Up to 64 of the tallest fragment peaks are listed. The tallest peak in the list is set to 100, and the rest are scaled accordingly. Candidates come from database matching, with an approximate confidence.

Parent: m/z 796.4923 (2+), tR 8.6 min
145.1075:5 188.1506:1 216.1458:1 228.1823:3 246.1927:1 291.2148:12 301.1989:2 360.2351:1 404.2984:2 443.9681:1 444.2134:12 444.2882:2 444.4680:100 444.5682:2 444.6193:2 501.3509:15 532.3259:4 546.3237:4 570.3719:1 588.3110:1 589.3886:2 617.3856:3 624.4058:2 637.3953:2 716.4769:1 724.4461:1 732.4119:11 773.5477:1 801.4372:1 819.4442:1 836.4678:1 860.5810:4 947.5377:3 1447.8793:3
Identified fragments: {"145.1075": "whole tag", "188.1506": "a1+", "216.1458": "b1+", "291.2148": "y1+", "404.2984": "y2+", "501.3509": "y3+", "546.3237": "b6++", "570.3719": "int(SK[iTRAQ4plex]PI)", "589.3886": "a3+", "617.3856": "b3+", "624.4058": "y7++", "732.4119": "b4+", "773.5477": "y4+", "801.4372": "b5-H2O+", "819.4442": "b5+", "860.5810": "y5+"}
Sequences that fit:
  [iTRAQ4plex]-AEK[iTRAQ4plex]DSK[iTRAQ4plex]PIK[iTRAQ4plex] (confidence 99%)
Monoisotopic mass: 1590.9792 Da; Mass error: -5.8 ppm; Species: Homo sapiens; Measured neutral mass: 1590.970 Da; Order not shown by the fragments: none

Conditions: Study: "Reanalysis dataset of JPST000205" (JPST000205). This one is from Homo sapiens. iTRAQ 4-plex labelled peptides from HCT116 clones, SCX fractionation, reversed-phase LC-MS/MS on LTQ Orbitrap Velos with HCD (and CID) fragmentation. Conditions of this sample: strain: HCT116; material: cells; health: colorectal cancer; itraq mix: metastatic clone (116, 117) vs non-metastatic parent clone (114, 115). Proteins were proteolysed with trypsin. What were the spectra measured on? LTQ Orbitrap Velos.